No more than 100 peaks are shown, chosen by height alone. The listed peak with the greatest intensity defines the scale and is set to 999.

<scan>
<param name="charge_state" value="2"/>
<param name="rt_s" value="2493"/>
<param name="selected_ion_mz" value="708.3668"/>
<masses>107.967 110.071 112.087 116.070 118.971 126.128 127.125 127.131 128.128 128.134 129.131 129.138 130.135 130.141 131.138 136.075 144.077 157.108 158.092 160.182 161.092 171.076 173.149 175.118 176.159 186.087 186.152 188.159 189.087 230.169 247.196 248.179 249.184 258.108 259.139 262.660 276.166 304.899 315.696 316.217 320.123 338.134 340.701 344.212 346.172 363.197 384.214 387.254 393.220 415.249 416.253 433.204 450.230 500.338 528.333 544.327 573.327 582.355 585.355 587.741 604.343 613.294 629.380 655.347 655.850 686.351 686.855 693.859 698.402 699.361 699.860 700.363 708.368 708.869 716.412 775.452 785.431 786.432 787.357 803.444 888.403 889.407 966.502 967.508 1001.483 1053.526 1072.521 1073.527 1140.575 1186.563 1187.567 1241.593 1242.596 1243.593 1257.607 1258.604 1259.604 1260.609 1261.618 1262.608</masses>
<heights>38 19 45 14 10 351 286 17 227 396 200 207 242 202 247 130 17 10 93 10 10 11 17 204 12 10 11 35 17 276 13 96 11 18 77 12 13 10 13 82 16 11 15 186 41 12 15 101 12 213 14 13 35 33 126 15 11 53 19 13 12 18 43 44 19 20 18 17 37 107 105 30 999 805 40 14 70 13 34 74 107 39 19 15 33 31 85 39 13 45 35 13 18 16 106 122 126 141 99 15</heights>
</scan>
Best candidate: [+229.1629]-NAITSSYSSTR
Reliability: confident, 99%
Modifications: a TMT 6/10/11-plex tag on the N-terminus
Cleavages seen: 10 of 10
Observed mass: 1414.719 Da
Order not fixed by the main ion series: none
Peak annotations:
R-NH3 immonium: 112.087
reporter: 126.128
reporter: 127.125
reporter: 127.131
reporter: 128.128
reporter: 128.134
reporter: 129.131
reporter: 129.138
reporter: 130.135
reporter: 130.141
reporter: 131.138
Y immonium: 136.075
y1-H2O: 157.108
y1-NH3: 158.092
int. TS-CO: 161.092
int. TS-H2O: 171.076
y1: 175.118
int. TS: 189.087
intact tag: 230.169
y2-NH3: 259.139
y2: 276.166
a1: 316.217
int. SSY-H2O: 320.123
int. SSY: 338.134
b1: 344.212
y3-NH3: 346.172
y3: 363.197
a2: 387.254
b2: 415.249
b2 isotope: 416.253
y4-NH3: 433.204
y4: 450.230
a3: 500.338
b3: 528.333
y5: 613.294
b4: 629.380
b5-H2O: 698.402
parent-H2O^2: 699.361
parent-H2O^2 isotope: 699.860
parent-H2O^2 2nd isotope: 700.363
parent^2: 708.368
parent^2 isotope: 708.869
b5: 716.412
a6: 775.452
b6-H2O: 785.431
b6-H2O isotope: 786.432
y7: 787.357
b6: 803.444
y8: 888.403
y8 isotope: 889.407
b7: 966.502
b7 isotope: 967.508
y9: 1001.483
y10: 1072.521
y10 isotope: 1073.527
b9: 1140.575

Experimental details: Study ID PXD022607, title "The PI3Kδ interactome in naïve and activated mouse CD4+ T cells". The sample was taken from Mus musculus. Sample details: material: CD4+ T cell blasts; extract: streptavidin affinity purification; mixed: p110δ-AviTag vs control pull-down, unstimulated vs TCR-stimulated. The peptides result from digestion with trypsin. Precursors were fragmented using HCD; instrument: Q Exactive Plus.